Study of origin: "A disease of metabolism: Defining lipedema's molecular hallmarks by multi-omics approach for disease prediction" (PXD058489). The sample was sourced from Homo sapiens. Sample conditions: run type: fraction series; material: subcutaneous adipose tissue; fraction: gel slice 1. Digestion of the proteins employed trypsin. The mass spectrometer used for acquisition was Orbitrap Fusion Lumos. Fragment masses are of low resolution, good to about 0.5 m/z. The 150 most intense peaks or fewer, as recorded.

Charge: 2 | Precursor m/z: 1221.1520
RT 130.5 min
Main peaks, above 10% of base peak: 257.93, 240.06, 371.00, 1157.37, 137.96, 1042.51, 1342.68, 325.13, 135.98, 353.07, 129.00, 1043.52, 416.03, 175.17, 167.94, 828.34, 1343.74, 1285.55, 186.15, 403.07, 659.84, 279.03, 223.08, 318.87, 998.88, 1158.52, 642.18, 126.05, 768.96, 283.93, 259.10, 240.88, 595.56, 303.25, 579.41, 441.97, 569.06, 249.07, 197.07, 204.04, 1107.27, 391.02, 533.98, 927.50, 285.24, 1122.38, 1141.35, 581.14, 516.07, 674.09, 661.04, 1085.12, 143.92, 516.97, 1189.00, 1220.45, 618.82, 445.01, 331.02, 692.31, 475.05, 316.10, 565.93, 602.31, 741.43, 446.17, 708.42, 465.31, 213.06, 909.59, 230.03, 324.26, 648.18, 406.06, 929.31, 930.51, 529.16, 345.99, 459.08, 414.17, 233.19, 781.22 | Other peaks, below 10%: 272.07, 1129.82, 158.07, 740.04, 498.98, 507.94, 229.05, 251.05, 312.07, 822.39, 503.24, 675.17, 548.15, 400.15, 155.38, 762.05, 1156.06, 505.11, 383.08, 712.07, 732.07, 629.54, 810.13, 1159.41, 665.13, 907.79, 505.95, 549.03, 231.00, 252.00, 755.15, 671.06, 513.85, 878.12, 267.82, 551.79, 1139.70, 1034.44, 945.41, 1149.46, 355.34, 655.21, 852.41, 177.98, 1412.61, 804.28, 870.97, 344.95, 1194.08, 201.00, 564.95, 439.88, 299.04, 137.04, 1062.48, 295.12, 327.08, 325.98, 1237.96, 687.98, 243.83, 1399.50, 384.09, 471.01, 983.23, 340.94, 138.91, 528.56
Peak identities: 416.03 (y3 +LQR), 529.16 (y4 +I), 642.18 (y5 +L), 741.43 (y6 +V), 828.34 (y7 +S), 929.31 (y8 +T), 1042.51 (y9 +L), 1157.37 (y10 +D), 1285.55 (y11 +K), 1342.68 (y12 +G), 257.93 (b2 +EQ), 371.00 (b3 +I), 1399.50 (b12), 240.06 (b2-H2O), 353.07 (b3-H2O), 516.07 (b4-H2O), 804.28 (b7-NH3), 230.03 (a2), 135.98 (imm. Y), 1043.52 (y9 iso1), 1158.52 (y10 iso1), 1343.74 (y12 iso1)
Proposed peptide: EQIYSSLDYGKDLTSVLILQR - 0.99
PTMs: none; Formula: C109H177N27O36; Mass error: +1.8 ppm; Backbone bonds with an ion: 12 of 20; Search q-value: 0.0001; Source protein: Spectrin beta chain, erythrocytic (SPTB, P11277); Protein positions: 657-677; Organism: Homo sapiens; Residues whose order the peaks leave open: E1-Q2, Y4-Y9, L19-R21